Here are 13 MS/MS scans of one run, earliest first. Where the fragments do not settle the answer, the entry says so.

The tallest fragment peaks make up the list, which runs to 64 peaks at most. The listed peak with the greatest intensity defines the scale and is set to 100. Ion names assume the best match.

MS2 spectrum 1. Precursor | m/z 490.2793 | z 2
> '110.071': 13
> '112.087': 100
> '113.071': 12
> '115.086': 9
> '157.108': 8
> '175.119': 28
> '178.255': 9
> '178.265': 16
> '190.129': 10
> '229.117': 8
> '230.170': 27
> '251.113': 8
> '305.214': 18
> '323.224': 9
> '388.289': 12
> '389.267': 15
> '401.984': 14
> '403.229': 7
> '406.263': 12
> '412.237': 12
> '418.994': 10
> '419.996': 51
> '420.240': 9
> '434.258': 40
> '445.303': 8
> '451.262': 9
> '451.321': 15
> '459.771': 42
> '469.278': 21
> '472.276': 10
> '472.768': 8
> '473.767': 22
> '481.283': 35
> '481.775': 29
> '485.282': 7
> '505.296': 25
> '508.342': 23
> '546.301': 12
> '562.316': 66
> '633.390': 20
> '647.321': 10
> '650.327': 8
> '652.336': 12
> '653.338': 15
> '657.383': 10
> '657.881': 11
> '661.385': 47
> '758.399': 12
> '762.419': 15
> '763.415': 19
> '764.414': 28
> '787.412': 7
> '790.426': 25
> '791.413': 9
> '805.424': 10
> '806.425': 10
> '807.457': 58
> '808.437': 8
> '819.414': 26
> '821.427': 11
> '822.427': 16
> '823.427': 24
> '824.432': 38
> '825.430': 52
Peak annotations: -
Rank 1: not identified
Neutral mass: 978.544 Da

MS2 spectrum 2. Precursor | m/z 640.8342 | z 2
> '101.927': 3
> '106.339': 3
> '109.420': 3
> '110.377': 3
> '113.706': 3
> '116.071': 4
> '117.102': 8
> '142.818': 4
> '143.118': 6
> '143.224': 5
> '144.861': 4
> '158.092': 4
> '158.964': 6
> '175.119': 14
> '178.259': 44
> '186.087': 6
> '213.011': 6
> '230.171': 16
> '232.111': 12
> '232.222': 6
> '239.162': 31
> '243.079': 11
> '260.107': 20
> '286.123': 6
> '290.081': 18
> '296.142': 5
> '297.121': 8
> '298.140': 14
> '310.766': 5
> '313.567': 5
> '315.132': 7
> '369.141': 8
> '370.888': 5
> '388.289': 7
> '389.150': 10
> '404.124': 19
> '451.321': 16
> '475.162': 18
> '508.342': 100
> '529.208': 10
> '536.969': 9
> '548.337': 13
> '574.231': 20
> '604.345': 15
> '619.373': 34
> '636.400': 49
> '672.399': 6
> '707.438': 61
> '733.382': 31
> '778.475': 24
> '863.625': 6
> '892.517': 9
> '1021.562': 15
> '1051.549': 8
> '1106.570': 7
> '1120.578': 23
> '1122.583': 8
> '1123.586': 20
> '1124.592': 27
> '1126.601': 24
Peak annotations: -
Rank 1: not identified
Neutral mass: 1279.654 Da

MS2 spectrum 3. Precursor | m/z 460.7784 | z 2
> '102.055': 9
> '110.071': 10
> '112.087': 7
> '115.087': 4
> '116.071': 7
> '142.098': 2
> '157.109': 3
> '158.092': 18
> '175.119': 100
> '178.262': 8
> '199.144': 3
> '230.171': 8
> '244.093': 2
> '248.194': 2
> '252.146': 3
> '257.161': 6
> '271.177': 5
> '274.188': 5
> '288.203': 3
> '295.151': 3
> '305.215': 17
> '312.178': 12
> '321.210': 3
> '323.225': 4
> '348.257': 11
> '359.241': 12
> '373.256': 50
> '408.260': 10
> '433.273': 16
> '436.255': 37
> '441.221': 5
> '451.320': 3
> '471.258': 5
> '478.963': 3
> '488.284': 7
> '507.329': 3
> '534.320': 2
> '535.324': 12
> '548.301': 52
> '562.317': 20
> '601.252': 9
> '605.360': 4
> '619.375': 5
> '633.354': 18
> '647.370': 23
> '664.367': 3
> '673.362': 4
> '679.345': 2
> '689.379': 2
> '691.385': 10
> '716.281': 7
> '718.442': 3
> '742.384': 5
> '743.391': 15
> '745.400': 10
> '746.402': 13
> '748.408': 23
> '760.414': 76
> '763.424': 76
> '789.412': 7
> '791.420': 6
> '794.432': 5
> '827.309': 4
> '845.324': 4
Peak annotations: -
Rank 1: no confident match
Neutral mass: 919.542 Da
Some peaks fit a peptide that may have been co-isolated: [+304.2071]-MVEDC[+57.0215]EHR [z=3] - 175.119 [y(1)+], 312.178 [y(2)+], 441.221 [y(3)+], 535.324 [b(2)+], 601.252 [y(4)+], 664.367 [b(3)+], 716.281 [y(5)+], 845.324 [y(6)+]

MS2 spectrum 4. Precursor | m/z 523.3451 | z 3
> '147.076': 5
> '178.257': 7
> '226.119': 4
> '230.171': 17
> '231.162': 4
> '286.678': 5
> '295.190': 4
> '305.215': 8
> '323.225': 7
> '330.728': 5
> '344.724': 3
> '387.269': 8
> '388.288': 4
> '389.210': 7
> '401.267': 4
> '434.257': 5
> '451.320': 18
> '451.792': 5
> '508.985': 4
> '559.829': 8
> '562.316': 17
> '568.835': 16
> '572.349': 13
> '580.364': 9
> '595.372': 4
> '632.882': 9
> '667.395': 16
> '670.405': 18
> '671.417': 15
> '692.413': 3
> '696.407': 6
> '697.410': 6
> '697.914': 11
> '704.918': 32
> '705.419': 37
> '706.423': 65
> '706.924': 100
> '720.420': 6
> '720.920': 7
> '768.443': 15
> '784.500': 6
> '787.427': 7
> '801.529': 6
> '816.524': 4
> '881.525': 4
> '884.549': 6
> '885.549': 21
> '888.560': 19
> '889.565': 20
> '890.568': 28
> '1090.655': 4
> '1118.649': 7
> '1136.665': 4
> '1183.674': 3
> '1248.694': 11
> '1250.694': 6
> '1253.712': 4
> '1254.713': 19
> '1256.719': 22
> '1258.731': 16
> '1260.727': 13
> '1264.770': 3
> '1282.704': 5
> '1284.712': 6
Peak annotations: -
Rank 1: no confident match
Neutral mass: 1567.013 Da

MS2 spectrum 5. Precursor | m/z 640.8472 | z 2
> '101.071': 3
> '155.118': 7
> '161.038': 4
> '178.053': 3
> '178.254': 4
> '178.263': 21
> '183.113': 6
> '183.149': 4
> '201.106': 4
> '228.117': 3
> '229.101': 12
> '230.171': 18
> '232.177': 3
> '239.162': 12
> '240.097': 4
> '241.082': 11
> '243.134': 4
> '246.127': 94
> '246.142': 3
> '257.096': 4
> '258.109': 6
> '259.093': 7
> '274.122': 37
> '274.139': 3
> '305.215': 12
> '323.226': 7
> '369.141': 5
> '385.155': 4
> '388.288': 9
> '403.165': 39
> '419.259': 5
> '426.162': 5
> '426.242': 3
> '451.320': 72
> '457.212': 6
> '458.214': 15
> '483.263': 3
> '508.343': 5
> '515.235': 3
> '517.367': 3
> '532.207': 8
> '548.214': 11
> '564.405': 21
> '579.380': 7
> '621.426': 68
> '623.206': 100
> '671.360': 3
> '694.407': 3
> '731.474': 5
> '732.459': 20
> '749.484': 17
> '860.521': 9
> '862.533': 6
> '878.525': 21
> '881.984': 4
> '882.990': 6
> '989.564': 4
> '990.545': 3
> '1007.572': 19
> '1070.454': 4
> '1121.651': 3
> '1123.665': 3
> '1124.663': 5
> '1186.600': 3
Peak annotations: 451.320 [y(1)+ +K[+304.2071]], 508.343 [y(2)+ +G], 621.426 [y(3)+ +L], 749.484 [y(4)+ +Q], 878.525 [y(5)+ +E], 403.165 [b(4)+], 532.207 [b(5)+ +E], 731.474 [y(4)-H2O+], 732.459 [y(4)-NH3+], 860.521 [y(5)-H2O+], 385.155 [b(4)-H2O+], 101.071 [immonium Q], 305.215 [intact tag]
Rank 1: [+42.0106]-MASAEQLGK[+304.2071], probability 0.50 or [+42.0106]-MASAELQGK[+304.2071], probability 0.05 or anything else, probability 0.45
These differ by one swap of neighbours.
Neutral mass: 1279.680 Da

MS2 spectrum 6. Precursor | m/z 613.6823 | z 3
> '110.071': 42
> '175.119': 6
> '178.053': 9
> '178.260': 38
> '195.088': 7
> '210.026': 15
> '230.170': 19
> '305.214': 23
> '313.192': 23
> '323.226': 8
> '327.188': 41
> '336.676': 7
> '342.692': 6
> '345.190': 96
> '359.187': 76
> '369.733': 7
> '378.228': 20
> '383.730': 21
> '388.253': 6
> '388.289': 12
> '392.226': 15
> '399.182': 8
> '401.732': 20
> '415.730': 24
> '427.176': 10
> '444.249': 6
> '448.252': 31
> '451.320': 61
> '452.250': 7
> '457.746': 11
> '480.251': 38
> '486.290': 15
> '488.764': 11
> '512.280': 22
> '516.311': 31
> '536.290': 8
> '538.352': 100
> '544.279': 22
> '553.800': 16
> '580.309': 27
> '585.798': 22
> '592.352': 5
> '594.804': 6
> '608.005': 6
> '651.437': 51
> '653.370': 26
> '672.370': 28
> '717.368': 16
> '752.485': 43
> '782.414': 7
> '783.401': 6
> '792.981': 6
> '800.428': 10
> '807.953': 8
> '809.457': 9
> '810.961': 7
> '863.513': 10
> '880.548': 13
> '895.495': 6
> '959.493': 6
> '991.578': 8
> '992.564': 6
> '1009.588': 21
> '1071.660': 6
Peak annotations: 451.320 [y(1)+ +K[+304.2071]], 538.352 [y(2)+ +S], 651.437 [y(3)+ +L], 752.485 [y(4)+ +T], 880.548 [y(5)+ +Q], 1009.588 [y(6)+ +E], 452.250 [b(1)+ +[+304.2071]-M[+15.9949]], 580.309 [b(2)+ +Q], 717.368 [b(3)+ +H], 359.187 [b(3)++], 415.730 [b(4)++ +L], 959.493 [b(5)+ +E], 480.251 [b(5)++], 544.279 [b(6)++ +Q], 594.804 [b(7)++ +T], 863.513 [y(5)-NH3+], 991.578 [y(6)-H2O+], 992.564 [y(6)-NH3+], 516.311 [b(2)-CH4SO+], 653.370 [b(3)-CH4SO+], 895.495 [b(5)-CH4SO+], 585.798 [b(7)-H2O++], 592.352 [precursor-CH4SO+++], 608.005 [precursor-NH3+++], 110.071 [immonium H], 305.214 [intact tag]
Rank 1: [+304.2071]-M[+15.9949]QHLEQTLSK[+304.2071], probability 0.99
Neutral mass: 1838.025 Da

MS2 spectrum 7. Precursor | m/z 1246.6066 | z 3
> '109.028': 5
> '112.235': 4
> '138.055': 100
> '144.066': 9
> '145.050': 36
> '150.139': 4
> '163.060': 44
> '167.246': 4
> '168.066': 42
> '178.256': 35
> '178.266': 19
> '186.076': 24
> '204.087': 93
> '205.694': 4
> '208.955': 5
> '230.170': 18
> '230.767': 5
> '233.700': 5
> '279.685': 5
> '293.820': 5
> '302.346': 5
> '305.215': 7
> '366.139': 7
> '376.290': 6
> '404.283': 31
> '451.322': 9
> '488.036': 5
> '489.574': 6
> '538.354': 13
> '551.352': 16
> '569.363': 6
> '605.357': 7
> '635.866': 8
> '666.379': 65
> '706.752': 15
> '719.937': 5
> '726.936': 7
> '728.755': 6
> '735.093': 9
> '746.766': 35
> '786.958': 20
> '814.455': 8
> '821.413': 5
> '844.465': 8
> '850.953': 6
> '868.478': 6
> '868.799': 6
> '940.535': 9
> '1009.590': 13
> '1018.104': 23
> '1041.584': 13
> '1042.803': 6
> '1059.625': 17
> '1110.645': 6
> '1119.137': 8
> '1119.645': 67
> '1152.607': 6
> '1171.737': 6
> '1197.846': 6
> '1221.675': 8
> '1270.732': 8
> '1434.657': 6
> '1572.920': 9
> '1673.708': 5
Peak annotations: -
Rank 1: unidentified
Neutral mass: 3736.798 Da

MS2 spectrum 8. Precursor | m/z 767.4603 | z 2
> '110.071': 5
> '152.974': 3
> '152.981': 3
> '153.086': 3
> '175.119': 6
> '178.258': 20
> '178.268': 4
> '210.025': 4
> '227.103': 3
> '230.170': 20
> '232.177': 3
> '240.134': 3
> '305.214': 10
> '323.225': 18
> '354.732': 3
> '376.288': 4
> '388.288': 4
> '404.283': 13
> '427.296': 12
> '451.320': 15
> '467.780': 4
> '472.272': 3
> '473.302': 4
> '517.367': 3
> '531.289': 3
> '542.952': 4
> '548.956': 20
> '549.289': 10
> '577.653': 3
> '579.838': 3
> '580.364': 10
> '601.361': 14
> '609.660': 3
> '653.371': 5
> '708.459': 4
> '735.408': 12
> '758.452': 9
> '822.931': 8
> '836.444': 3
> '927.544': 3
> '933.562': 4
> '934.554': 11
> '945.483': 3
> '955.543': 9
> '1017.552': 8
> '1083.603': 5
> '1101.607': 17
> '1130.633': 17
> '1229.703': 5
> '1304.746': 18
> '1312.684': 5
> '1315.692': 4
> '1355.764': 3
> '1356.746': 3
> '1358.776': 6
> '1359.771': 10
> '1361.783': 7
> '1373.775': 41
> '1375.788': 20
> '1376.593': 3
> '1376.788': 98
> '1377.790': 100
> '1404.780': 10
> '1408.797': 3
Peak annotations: -
Rank 1: unidentified
Neutral mass: 1532.906 Da

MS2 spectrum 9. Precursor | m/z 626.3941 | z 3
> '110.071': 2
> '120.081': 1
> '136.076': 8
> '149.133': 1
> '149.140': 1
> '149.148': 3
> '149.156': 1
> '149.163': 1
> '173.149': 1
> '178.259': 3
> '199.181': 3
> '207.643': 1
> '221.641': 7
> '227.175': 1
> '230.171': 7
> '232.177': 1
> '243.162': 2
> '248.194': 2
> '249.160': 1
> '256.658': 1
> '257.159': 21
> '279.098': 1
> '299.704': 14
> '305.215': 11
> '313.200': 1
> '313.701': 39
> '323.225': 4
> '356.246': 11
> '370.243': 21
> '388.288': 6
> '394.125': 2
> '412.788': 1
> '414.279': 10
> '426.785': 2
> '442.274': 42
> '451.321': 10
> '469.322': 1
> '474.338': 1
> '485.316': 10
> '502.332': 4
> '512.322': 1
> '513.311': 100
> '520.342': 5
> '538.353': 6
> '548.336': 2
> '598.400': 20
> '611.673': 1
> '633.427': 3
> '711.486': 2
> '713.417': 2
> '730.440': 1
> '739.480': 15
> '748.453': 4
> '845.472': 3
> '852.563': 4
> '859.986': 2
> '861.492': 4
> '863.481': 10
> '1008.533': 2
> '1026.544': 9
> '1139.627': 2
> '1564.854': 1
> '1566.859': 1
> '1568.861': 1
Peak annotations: -
Rank 1: unknown
Neutral mass: 1876.160 Da

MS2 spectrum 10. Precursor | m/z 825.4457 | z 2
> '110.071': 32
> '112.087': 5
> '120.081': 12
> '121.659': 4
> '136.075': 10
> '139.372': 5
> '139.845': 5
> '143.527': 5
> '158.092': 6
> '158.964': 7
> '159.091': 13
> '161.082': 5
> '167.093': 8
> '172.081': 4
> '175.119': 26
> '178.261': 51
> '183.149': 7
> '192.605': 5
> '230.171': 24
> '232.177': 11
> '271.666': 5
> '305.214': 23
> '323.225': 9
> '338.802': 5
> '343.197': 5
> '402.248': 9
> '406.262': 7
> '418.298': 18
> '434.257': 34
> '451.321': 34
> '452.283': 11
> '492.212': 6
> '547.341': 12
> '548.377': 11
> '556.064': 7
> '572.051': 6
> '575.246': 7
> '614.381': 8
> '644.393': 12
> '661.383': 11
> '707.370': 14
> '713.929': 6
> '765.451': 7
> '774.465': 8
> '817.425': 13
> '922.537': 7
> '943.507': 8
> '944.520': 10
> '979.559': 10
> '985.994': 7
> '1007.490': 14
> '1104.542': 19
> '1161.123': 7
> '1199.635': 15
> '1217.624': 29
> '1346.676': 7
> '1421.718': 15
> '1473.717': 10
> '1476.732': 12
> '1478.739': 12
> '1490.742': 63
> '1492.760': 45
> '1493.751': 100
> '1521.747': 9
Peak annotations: 175.119 [y(1)+ +R], 402.248 [y(3)+ +NI], 943.507 [y(7)+], 434.257 [b(1)+ +[+304.2071]-E], 547.341 [b(2)+ +I], 707.370 [b(3)+ +C[+57.0215]], 1007.490 [b(5)+ +WN], 158.092 [y(1)-NH3+], 406.262 [a(1)+], 112.087 [immonium R-NH3], 159.091 [immonium W], 305.214 [intact tag]
Rank 1: [+304.2071]-EIC[+57.0215]WNLQNIR, probability 0.70 or anything else, probability 0.30
Neutral mass: 1648.877 Da

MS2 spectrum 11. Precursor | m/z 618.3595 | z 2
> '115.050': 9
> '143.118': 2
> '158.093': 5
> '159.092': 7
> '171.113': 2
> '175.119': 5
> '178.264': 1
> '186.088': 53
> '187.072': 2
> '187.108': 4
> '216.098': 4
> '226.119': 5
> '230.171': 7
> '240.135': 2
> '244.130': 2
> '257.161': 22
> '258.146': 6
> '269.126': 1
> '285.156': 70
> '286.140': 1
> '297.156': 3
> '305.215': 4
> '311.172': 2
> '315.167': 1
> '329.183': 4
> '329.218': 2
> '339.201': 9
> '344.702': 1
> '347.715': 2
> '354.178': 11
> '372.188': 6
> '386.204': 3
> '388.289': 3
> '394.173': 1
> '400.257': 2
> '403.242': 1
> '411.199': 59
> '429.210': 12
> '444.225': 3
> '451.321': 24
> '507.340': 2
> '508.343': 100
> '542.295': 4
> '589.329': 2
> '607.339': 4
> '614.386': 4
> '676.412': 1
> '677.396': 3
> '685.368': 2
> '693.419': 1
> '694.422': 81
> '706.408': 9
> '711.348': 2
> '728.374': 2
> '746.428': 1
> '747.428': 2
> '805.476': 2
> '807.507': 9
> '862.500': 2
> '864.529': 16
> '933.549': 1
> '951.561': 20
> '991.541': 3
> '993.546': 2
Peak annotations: -
Rank 1: no confident match
Neutral mass: 1234.704 Da
Some peaks fit a peptide that may have been co-isolated: [+304.2071]-GTGSVVGELMYK[+304.2071] [z=3] - 451.321 [y(1)+], 607.339 [b(4)+], 614.386 [y(2)+], 706.408 [b(5)+], 805.476 [b(6)+], 862.500 [b(7)+], 991.541 [b(8)+]

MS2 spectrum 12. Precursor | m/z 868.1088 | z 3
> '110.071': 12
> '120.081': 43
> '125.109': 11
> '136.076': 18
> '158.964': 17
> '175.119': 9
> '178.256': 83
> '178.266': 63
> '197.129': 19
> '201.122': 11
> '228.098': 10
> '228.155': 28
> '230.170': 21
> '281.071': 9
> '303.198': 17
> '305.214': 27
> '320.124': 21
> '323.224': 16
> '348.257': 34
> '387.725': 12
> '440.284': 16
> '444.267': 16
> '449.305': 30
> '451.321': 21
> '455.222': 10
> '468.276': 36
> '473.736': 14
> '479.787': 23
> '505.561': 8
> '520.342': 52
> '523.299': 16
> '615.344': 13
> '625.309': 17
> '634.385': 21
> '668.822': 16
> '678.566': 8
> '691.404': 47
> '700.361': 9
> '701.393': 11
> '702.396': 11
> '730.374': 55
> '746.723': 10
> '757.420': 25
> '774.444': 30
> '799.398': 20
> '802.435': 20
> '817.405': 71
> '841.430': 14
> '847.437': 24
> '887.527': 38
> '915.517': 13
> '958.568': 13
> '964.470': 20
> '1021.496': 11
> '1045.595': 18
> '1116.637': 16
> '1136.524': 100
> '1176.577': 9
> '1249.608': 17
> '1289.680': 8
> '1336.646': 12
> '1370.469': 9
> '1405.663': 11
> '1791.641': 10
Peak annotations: -
Rank 1: not identified
Neutral mass: 2601.305 Da

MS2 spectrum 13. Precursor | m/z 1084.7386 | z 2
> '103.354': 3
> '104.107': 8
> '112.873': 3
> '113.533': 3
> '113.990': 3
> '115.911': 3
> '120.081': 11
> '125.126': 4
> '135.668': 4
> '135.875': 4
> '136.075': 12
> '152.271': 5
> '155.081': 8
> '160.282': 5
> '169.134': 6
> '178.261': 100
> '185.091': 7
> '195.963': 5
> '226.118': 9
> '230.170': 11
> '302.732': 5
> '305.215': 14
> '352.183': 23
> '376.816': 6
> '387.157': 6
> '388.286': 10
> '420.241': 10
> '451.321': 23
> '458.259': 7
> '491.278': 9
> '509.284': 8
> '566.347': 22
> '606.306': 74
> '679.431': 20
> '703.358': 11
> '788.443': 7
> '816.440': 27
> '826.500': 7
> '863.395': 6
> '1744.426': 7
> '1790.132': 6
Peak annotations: -
Rank 1: not identified
Neutral mass: 2167.463 Da

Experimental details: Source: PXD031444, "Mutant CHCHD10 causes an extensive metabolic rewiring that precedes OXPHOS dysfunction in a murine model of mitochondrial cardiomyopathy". The analysed material came from Mus musculus. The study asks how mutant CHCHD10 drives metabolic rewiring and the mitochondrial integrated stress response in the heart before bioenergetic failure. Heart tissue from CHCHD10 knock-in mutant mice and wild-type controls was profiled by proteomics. Recorded for this sample: material: heart. The sample was digested using trypsin. These are HCD spectra acquired on Orbitrap Fusion Lumos.